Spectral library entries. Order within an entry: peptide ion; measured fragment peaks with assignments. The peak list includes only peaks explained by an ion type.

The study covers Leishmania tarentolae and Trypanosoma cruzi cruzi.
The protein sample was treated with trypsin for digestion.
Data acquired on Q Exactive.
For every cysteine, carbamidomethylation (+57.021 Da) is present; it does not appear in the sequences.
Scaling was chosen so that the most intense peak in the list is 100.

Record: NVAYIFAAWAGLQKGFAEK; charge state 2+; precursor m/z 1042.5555
1523.789 | 71 (y14)
1376.719 | 53 (y13)
1305.672 | 38 (y12)
1048.573 | 42 (y10)
977.548 | 44 (y9)
448.219 | 64 (b4)
285.155 | 100 (b3)
214.119 | 86 (b2)
186.123 | 51 (a2)
147.112 | 33 (y1)
Estimated probability: 0.99

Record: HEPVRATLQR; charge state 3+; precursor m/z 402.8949
588.346 | 7 (y5)
535.307 | 29 (y9^2)
526.304 | 8 (y9-18^2)
517.311 | 4 (y4)
470.788 | 100 (y8^2)
462.274 | 9 (y8-17^2)
396.888 | 6 (precursor-18^3)
267.109 | 24 (b2)
249.097 | 7 (b2-18)
239.114 | 21 (a2)
175.118 | 9 (y1)
110.071 | 68 (imm H)
Estimated probability: 0.99

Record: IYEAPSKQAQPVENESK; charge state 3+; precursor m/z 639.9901
1129.560 | 13 (y10)
1112.529 | 9 (y10-17)
1001.493 | 20 (y9)
930.458 | 9 (y8)
913.427 | 13 (y8-17)
902.942 | 19 (y16^2)
821.407 | 10 (y15^2)
812.901 | 16 (y15-17^2)
802.392 | 93 (y7)
757.384 | 22 (y14^2 13C)
756.886 | 21 (y14^2)
721.369 | 59 (b13^2)
712.857 | 12 (b13-17^2)
712.365 | 13 (b13-18^2)
672.842 | 11 (y12^2)
629.328 | 9 (y11^2)
606.275 | 15 (y5)
477.232 | 12 (b4)
460.202 | 7 (y4-17)
406.195 | 19 (b3)
401.701 | 8 (y7^2)
364.151 | 12 (internal-YEA)
313.187 | 21 (internal-PSK)
293.113 | 16 (internal-YE)
277.154 | 51 (b2)
265.119 | 9 (internal-YE-28)
249.159 | 100 (a2)
234.144 | 17 (y2)
216.135 | 11 (y2-18)
201.086 | 6 (internal-EA)
136.075 | 95 (imm Y)
Estimated probability: 0.99